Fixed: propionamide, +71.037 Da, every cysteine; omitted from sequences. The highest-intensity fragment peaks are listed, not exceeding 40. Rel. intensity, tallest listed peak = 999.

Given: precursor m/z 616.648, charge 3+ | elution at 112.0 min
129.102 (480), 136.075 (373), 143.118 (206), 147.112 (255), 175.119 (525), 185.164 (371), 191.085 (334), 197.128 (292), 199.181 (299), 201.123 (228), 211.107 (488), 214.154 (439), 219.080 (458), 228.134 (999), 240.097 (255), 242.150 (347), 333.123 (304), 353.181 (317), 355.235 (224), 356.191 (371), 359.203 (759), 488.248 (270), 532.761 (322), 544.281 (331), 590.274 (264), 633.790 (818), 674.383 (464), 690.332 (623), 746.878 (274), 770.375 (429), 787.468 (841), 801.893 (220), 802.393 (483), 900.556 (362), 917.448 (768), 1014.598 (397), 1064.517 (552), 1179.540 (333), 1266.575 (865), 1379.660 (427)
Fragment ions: 175.12 = y1+ +R | 359.20 = y3+ +PS | 488.25 = y4+ +E | 770.38 = y7+ +N[Ammonia-loss]GK | 917.45 = y8+ +F | 1064.52 = y9+ +F | 532.76 = y9++ | 1179.54 = y10+ +D | 590.27 = y10++ | 1266.58 = y11+ +S | 633.79 = y11++ | 1379.66 = y12+ +L | 690.33 = y12++ | 746.88 = y13++ +L | 228.13 = b2+ +VQ | 356.19 = b3+ +Q | 801.89 = y14-H2O++ | 802.39 = y14-NH3++ | 211.11 = b2-NH3+ | 201.12 = int(LS) | 214.15 = int(QL-CO) | 242.15 = int(QL) | 355.24 = int(QLL)
Candidates, best first: {"VQQLLSDFFN[Ammonia-loss]GKEPSR": 0.75}

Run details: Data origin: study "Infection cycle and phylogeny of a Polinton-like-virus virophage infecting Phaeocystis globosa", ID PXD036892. Conditions of this sample: method: Q Exactive HF. The peptides result from digestion with trypsin. Fragmentation method: HCD.